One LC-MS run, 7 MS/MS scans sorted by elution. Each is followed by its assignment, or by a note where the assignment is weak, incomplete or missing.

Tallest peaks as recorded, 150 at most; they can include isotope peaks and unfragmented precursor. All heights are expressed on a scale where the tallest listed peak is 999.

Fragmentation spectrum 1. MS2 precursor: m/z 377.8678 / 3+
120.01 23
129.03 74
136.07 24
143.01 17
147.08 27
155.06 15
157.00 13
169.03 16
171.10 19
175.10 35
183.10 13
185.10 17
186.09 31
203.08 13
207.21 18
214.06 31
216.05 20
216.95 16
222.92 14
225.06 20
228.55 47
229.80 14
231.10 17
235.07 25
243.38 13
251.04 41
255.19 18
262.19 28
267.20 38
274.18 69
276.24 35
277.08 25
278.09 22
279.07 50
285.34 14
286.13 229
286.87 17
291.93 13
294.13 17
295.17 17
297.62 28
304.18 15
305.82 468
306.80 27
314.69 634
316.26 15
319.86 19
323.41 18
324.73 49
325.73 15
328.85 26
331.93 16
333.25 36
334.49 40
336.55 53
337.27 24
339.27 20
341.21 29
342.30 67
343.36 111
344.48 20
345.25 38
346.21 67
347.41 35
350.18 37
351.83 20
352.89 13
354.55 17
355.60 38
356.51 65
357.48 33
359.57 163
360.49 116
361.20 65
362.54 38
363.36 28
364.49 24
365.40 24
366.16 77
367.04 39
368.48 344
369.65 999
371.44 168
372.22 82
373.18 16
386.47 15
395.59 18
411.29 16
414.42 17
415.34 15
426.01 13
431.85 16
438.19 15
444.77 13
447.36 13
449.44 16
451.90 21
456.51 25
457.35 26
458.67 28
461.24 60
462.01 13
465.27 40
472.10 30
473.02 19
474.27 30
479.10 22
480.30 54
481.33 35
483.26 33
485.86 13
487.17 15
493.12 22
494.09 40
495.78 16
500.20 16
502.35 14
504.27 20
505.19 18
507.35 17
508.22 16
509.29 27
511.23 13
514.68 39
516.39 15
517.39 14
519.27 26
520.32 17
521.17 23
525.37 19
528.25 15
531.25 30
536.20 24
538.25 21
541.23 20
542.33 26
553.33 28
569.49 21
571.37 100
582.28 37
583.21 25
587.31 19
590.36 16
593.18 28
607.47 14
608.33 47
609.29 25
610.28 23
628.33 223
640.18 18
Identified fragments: 314.69 b7^2, 305.82 b7-H2O^2, 286.13 b6^2, 628.33 b7, 343.36 a4, 571.37 b6, 276.24 y2, 504.27 y4
Possible peptides:
- AVVTAEGDIEK (prob. 0.60)

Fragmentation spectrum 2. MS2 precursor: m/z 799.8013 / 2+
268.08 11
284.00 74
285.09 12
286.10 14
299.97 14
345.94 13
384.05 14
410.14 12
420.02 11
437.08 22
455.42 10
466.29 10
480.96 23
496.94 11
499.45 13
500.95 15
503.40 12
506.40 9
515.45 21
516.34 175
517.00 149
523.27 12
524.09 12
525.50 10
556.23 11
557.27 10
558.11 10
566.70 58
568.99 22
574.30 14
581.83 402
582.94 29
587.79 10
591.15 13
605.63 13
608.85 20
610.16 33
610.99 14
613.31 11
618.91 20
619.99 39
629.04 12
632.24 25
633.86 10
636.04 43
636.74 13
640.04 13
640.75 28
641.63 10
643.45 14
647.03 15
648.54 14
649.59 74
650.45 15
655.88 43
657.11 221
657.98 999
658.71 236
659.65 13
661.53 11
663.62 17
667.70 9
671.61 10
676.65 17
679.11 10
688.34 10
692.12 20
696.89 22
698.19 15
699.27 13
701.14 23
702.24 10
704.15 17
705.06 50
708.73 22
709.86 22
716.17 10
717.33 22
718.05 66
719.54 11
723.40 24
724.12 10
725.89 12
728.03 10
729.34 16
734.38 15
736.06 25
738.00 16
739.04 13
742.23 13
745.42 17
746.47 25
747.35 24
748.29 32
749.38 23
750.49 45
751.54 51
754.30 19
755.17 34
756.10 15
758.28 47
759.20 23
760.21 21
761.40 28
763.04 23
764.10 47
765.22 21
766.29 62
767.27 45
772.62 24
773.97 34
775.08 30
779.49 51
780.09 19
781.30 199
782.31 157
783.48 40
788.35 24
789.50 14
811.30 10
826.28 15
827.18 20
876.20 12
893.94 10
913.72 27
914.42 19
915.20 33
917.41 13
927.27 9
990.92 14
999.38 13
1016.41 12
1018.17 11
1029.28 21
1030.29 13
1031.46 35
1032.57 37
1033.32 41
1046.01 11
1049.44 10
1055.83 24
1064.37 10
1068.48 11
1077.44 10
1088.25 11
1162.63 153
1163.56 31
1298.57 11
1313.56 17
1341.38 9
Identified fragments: none
Possible peptides: unidentified

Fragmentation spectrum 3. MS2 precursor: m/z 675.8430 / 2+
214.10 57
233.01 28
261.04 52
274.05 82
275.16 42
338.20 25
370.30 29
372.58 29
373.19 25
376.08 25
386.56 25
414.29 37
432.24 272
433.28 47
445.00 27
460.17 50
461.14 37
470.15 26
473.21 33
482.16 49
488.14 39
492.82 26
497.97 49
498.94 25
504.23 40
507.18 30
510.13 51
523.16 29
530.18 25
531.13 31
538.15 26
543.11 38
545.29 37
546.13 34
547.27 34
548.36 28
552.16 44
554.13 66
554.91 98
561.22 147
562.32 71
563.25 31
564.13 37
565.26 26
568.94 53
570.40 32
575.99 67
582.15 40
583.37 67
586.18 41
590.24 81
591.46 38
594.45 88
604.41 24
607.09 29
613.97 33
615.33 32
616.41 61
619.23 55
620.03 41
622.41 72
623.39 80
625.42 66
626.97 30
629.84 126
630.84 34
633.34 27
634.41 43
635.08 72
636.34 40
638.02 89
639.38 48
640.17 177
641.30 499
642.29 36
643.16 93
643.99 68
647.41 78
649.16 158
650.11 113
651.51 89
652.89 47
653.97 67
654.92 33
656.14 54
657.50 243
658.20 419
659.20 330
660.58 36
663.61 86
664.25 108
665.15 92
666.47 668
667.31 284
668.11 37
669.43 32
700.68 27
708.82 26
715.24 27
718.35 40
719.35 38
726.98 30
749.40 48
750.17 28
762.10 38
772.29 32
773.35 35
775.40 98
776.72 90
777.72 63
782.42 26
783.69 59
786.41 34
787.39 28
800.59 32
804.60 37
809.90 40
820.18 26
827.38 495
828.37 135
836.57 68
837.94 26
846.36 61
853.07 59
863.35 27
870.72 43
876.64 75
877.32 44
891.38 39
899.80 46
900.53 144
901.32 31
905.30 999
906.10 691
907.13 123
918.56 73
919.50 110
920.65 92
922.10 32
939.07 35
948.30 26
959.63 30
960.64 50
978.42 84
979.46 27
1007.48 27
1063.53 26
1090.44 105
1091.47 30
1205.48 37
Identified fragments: 666.47 prec-H2O^2, 432.24 y4, 561.22 y5, 919.50 b8, 1090.44 y10, 775.40 y7, 562.32 y5 13C, 433.28 y4 13C, 1091.47 y10 13C, 376.08 b3
Possible peptides:
- FLDEATLEPSTK (prob. 0.60)

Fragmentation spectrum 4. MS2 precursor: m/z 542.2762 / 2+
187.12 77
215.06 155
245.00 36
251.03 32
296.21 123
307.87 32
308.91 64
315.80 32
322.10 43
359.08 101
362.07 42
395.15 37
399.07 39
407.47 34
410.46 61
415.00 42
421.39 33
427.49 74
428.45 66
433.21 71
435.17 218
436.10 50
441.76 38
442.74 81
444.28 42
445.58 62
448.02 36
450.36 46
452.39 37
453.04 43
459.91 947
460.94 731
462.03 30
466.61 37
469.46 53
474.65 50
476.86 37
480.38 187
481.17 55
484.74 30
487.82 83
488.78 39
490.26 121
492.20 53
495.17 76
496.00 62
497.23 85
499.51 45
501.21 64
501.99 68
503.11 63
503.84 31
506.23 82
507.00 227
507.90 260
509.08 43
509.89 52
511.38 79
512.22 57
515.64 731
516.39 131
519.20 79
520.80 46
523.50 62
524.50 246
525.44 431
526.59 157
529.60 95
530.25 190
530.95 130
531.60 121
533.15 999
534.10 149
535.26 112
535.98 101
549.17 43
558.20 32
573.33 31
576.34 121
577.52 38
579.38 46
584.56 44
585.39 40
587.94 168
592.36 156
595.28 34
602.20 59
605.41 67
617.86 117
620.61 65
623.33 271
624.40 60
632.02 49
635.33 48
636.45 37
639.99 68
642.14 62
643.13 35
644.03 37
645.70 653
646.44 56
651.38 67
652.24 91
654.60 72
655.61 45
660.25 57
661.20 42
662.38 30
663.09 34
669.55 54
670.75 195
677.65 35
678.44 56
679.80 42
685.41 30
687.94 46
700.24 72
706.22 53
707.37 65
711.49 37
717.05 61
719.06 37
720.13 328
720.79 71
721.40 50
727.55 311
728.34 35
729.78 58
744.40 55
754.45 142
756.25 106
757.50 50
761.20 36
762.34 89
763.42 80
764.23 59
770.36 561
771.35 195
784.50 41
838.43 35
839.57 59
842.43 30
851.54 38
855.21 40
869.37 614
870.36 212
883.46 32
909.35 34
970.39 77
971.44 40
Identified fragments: 533.15 prec-H2O^2, 869.37 y7, 770.36 y6, 623.33 y5, 435.17 y7^2, 870.36 y7 13C, 771.35 y6 13C, 215.06 b2, 296.21 b3-H2O, 576.34 b5, 490.26 y4-H2O, 762.34 b7, 970.39 y8, 187.12 a2, 624.40 y5 13C, 322.10 y2, 971.44 y8 13C, 577.52 b5 13C, 909.35 b8, 558.20 b5-H2O
Possible peptides:
- LTVFDGEFR (prob. 0.85)
Modified residues: none
Calculated monoisotopic mass: 1082.5397 Da
Mass error: -1.7 ppm
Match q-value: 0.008
Order not fixed by the main ion series: G6-E7

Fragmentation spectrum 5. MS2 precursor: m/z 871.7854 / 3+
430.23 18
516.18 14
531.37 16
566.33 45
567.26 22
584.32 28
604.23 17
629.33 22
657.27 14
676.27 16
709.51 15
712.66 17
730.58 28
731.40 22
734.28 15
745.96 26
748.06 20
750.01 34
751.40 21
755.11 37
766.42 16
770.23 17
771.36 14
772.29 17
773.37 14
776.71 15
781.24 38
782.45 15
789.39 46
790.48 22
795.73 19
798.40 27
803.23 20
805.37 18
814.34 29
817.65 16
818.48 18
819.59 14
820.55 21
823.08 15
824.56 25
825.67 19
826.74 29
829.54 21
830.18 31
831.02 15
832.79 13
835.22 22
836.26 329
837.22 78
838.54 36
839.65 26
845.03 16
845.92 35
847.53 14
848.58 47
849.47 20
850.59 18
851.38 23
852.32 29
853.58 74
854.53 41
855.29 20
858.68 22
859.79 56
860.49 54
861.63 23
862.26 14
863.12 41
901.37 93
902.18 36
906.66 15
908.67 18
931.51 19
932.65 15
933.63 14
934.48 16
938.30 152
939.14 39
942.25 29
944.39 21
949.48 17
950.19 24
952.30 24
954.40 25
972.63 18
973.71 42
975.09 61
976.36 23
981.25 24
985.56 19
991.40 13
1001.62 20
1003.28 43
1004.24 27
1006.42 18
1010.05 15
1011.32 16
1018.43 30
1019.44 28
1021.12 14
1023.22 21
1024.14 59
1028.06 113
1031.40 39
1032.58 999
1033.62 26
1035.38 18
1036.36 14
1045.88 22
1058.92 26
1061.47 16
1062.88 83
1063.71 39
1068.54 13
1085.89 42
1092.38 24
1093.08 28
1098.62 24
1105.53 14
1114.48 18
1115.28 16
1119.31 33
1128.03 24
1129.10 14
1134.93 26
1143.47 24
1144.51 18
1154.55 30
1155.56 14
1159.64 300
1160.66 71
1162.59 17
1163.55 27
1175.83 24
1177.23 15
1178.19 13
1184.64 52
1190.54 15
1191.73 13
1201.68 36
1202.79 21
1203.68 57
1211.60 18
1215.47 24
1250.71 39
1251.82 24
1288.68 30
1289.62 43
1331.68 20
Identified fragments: 836.26 b8, 837.22 b8 13C, 860.49 y8, 861.63 y8 13C
Possible peptides:
- SHLASVLQSLSQAEGSSAESITALAR (prob. 0.95)
Modified residues: none
Calculated monoisotopic mass: 2612.3406 Da
Mass error: -2.4 ppm
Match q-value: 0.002
Order not fixed by the main ion series: S1-Q8, S9-A18, E19-R26

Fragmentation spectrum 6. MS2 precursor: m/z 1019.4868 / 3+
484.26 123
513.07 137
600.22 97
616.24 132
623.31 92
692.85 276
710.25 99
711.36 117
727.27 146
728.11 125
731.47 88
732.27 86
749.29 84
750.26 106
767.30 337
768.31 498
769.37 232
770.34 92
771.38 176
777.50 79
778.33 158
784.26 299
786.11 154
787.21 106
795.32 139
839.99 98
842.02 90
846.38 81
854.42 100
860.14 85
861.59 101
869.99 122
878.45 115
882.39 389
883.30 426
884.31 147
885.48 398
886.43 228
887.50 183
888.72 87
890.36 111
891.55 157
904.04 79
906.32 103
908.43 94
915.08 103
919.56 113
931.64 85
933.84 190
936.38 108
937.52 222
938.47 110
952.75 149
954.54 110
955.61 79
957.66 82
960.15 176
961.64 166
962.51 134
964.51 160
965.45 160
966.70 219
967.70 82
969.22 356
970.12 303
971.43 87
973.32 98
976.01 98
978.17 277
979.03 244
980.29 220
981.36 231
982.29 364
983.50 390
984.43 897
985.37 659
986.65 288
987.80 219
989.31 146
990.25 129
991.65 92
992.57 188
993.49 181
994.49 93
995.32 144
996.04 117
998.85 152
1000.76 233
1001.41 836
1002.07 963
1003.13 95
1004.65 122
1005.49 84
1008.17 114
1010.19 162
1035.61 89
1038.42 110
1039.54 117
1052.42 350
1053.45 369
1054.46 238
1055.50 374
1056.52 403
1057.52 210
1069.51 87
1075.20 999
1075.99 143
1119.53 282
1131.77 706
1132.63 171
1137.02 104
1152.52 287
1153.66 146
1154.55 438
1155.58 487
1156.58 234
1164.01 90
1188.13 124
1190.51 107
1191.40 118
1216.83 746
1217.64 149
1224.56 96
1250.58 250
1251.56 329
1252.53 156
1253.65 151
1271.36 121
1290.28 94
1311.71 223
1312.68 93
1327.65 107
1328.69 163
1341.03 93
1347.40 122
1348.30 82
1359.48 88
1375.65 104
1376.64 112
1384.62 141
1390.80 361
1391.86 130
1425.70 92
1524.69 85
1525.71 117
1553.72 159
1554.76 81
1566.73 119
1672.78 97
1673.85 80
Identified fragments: 1075.20 y18^2, 1001.41 y17^2, 1216.83 y21^2, 1131.77 y19^2, 1154.55 b20-H2O^2, 1055.50 b9, 1390.80 y24^2, 1152.52 b10, 1119.53 y9, 1153.66 b10 13C, 795.32 b7, 616.24 y5, 1188.13 y20^2, 1347.40 y23^2, 1190.51 y10, 908.43 b8, 1290.28 y22^2, 731.47 y6, 777.50 b7-H2O
Possible peptides:
- LYSNFGLLFPYGHEDLAVC(+57.02)EDVDQVR (prob. 0.90)
Modified residues: carbamidomethylation on C19
Calculated monoisotopic mass: 3055.4386 Da
Mass error: -0.0 ppm
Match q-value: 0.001
Order not fixed by the main ion series: L1-Y2, Y11-L16, V18-E20, V22-R26

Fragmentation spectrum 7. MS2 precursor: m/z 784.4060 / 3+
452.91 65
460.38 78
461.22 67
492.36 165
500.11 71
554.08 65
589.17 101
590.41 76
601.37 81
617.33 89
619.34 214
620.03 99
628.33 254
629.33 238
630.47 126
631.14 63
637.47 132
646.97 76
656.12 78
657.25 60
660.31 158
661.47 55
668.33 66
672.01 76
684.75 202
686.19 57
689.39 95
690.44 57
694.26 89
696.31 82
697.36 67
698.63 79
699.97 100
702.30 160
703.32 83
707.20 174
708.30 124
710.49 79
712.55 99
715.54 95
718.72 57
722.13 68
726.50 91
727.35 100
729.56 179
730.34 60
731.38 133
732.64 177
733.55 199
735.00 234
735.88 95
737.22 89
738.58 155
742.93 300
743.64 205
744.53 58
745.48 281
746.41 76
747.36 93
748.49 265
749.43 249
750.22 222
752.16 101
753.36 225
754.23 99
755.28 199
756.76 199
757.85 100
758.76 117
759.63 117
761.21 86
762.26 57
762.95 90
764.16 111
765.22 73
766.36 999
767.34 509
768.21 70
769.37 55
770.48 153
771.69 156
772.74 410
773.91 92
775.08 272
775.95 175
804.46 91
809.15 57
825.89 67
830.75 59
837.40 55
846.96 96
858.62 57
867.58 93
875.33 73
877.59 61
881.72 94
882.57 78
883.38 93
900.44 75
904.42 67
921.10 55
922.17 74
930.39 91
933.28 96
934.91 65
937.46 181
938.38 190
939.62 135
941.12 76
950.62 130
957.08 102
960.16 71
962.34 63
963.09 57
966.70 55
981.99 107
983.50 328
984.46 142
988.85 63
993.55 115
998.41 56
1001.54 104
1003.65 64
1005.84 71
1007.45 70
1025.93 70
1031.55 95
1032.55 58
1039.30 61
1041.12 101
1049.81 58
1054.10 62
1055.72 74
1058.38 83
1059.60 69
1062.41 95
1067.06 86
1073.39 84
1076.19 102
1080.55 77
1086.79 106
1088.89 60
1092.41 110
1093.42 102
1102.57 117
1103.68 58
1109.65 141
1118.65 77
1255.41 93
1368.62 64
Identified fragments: 772.74 y14^2, 983.50 y9, 628.33 b11^2 or b6-NH3, 733.55 b13^2, 660.31 y6, 984.46 y9 13C, 993.55 b9, 1092.41 b10, 589.17 y5, 715.54 y13^2, 904.42 b8-H2O, 1368.62 b12, 661.47 y6 13C
Possible peptides:
- C(+57.02)LQSVGYNAVYLPLLADDLAR (prob. 0.80)

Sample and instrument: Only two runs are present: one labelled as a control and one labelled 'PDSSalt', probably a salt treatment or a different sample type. Proteolysis: trypsin. Fragmentation by CID. MS2 resolution: low (0.5 m/z tolerance).